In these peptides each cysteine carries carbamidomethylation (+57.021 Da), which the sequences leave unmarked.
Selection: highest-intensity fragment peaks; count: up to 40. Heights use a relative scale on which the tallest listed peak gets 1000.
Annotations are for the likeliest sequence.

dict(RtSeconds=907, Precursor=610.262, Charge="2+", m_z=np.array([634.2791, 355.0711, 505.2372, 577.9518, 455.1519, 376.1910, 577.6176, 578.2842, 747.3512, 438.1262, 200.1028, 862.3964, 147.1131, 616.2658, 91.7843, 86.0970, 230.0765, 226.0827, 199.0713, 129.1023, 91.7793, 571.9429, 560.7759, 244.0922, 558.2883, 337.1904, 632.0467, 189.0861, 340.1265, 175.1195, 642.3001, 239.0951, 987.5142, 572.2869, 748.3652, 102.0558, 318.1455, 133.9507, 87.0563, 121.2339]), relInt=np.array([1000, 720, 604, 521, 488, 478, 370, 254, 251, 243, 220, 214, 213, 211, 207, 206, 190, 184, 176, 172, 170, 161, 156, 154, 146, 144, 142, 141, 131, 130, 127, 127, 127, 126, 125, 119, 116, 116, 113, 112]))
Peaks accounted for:
175.1195  y1
376.1910  y4
505.2372  y5
634.2791  y6
747.3512  y7
862.3964  y8
244.0922  b2
616.2658  y6-H2O
226.0827  b2-H2O
340.1265  b3-H2O
455.1519  b4-H2O
102.0558  a1
230.0765  internal-ND
86.0970  imm L/I
87.0563  imm N
Ranking:
1. ENNDIEEGGSR (confidence 99%)
Modifications: none
Formula: C46H74N16O23
Matched intensity: 47%
From protein: Optineurin (Optn, Q8K3K8)
Location: 505-515
Measured neutral mass: 1218.509 Da
Order not shown by the fragments: E1-N2, G8-S10

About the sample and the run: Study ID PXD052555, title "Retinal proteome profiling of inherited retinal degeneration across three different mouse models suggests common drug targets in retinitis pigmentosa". Organism of origin: Mus musculus. Sample details: material: retina; genotype: wild type; health: healthy; time: postnatal day 38; setting: dark rearing to postnatal day 28, then cyclic light rearing for 9 days; sex: male. Enzyme used for proteolysis: trypsin. Precursors were fragmented using HCD; instrument: Q Exactive.